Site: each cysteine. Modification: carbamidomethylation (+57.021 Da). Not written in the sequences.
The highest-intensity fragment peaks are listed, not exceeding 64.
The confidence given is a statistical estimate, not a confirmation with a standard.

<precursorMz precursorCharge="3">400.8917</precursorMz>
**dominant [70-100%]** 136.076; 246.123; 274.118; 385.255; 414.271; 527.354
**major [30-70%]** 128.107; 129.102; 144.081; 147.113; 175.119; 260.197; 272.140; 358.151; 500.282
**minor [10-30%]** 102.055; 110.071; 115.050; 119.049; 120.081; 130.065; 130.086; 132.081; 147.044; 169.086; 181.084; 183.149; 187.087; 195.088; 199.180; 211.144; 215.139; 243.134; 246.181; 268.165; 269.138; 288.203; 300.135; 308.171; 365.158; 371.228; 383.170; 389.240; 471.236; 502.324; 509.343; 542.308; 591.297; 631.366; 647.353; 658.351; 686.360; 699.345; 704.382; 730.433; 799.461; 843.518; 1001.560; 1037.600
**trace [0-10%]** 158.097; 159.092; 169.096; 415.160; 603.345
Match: YGHIVEIELK
ID confidence: 0.99
Other contenders: -
PTMs: none; Theoretical neutral mass: 1199.6550 Da; Backbone bonds with an ion: 8 of 9; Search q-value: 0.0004
Labelled peaks:
102.055: immonium E
110.071: immonium H
129.102: y1-H2O
130.086: y1-NH3
136.076: immonium Y
147.113: y1
260.197: y2
308.171: internal GHI
358.151: b3
371.228: y3-H2O
389.240: y3
471.236: b4
502.324: y4
631.366: y5
699.345: b6
730.433: y6
843.518: y7
1037.600: y9

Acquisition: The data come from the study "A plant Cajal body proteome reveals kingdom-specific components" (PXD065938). The sample was prepared from Nicotiana benthamiana. Experimental condition: material: leaf nuclear fractions and isolated Cajal bodies; extract: fluorescence-activated sorted nuclei and particles, crosslink reversed; method: label-free, Orbitrap Exploris 480, top20 HCD; pooled peak list. The proteins were cleaved with trypsin. Fragment peaks have been charge-reduced to 1+ wherever their charge could be determined.